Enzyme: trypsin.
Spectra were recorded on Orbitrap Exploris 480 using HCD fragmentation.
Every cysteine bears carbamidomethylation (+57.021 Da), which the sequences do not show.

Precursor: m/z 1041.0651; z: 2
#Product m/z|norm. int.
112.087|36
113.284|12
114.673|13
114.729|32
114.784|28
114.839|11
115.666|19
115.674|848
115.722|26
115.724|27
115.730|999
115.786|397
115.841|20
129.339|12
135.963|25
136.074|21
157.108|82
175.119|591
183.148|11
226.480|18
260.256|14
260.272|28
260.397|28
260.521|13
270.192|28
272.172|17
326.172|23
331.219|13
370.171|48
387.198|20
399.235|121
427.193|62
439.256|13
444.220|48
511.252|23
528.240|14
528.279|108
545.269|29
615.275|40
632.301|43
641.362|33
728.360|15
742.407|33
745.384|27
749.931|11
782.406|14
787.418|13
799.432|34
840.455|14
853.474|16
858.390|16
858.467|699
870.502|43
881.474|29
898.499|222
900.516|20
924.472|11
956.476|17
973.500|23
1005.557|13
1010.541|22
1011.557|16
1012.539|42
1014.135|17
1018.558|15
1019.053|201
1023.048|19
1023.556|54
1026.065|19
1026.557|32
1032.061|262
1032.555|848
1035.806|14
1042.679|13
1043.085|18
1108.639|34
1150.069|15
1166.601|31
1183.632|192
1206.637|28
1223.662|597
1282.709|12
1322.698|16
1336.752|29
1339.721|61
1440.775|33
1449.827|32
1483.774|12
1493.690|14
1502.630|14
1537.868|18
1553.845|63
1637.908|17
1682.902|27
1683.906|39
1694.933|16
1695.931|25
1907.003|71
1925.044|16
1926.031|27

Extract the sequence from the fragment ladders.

The precursor appears at m/z 1041.0651 with charge 2+; its neutral mass is 2080.116 Da.

y ladder as read from the C-terminus, with water plus a proton (19.018) as the base:
y1 175.119: +156.101 = R
y3 387.198: +212.079 = a gap that fits D + P (order open)
y4 444.220: +57.022 = G
y5 545.269: +101.049 = T
y6 632.301: +87.032 = S
y7 745.384: +113.083 = L/I
y8 858.467: +113.083 = L/I
y9 973.500: +115.033 = D
y11 1183.632: +210.132 = a gap that fits L/I + P (order open)
y12 1282.709: +99.077 = V
y13 1339.721: +57.012 = G
y14 1440.775: +101.054 = T
y15 1553.845: +113.070 = L/I
y16 1682.902: +129.057 = E
Step from the final y ion to the whole peptide (MH+): 398.22 = a gap, left open

In the b series, reading runs from the N-terminus and begins at a proton (1.007):
b2 270.192: +269.185 = a gap that fits L/I + R (order open)
b3 399.235: +129.043 = E
b4 528.279: +129.044 = E
b5 641.362: +113.083 = L/I
b6 742.407: +101.045 = T
b7 799.432: +57.025 = G
b8 898.499: +99.067 = V
b10 1108.639: +210.140 = a gap that fits L/I + P (order open)
b11 1223.662: +115.023 = D
b12 1336.752: +113.090 = L/I
b13 1449.827: +113.075 = L/I
b15 1637.908: +188.081 = a gap that fits G + M, or S + T (order open)
b16 1694.933: +57.025 = G
b18 1907.003: +212.070 = a gap that fits D + P (order open)
From the last b ion to the whole peptide (MH+, less water): 156.11 = R

Partial sequence: [269.185 Da]EELTGV[210.140 Da]DLLSTG[212.070 Da]R. I and L are not distinguished.

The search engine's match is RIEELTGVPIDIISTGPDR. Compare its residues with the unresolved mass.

The gap of 269.185 is RI, calculated 269.185.
The gap of 210.140 is PI, calculated 210.137.
The gap of 212.070 is PD, calculated 212.080.
The peptide's calculated mass is 2080.116 Da.

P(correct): 0.99
Peak labels:
175.119,y(1)
387.198,y(3)
444.220,y(4)
545.269,y(5)
632.301,y(6)
745.384,y(7)
858.467,y(8)
973.500,y(9)
1183.632,y(11)
1282.709,y(12)
1339.721,y(13)
1440.775,y(14)
1553.845,y(15)
1682.902,y(16)
270.192,b(2)
399.235,b(3)
528.279,b(4)
641.362,b(5)
742.407,b(6)
799.432,b(7)
898.499,b(8)
1108.639,b(10)
1223.662,b(11)
1336.752,b(12)
1449.827,b(13)
1637.908,b(15)
1694.933,b(16)
1907.003,b(18)
157.108,y(1)-H2O
370.171,y(3)-NH3
427.193,y(4)-NH3
528.240,y(5)-NH3
615.275,y(6)-NH3
728.360,y(7)-NH3
840.455,y(8)-H2O
956.476,y(9)-NH3
1166.601,y(11)-NH3
1322.698,y(13)-NH3
511.252,b(4)-NH3
782.406,b(7)-NH3
881.474,b(8)-NH3
1206.637,b(11)-NH3
870.502,a(8)
1032.061,parent-H2O²⁺
1032.555,parent-NH3²⁺
326.172,int(PID)
439.256,int(PIDI)
112.087,immonium R-NH3
1683.906,y(16) 13C
1695.931,b(16) 13C